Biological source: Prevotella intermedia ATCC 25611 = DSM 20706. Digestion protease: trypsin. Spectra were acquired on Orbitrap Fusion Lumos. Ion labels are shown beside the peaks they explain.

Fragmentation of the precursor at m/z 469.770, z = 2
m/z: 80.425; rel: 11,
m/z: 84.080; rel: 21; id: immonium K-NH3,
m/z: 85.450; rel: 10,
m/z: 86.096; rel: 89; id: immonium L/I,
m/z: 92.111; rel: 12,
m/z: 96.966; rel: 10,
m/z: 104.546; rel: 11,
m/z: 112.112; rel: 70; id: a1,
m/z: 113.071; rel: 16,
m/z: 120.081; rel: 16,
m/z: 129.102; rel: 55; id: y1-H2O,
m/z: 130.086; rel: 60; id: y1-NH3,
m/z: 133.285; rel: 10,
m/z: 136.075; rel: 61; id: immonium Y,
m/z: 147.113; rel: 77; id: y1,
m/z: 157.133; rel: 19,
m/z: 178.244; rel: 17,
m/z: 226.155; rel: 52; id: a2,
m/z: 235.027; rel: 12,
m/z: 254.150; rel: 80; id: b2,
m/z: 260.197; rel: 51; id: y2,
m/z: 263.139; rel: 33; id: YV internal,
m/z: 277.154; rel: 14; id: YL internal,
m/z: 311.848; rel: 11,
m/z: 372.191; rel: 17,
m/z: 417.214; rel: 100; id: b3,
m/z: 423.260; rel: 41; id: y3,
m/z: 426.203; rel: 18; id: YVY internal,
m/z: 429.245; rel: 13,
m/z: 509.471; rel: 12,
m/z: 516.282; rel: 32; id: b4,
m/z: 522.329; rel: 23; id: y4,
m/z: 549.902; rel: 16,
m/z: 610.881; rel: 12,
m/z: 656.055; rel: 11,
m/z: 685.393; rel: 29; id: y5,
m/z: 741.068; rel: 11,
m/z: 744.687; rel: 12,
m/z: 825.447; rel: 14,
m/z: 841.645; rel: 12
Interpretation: [+26.0157]-LNYVYLK (strong)
Monoisotopic mass: 937.5273 Da; Explained intensity: 76%; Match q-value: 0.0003; Stretches of unproven order: L1-N2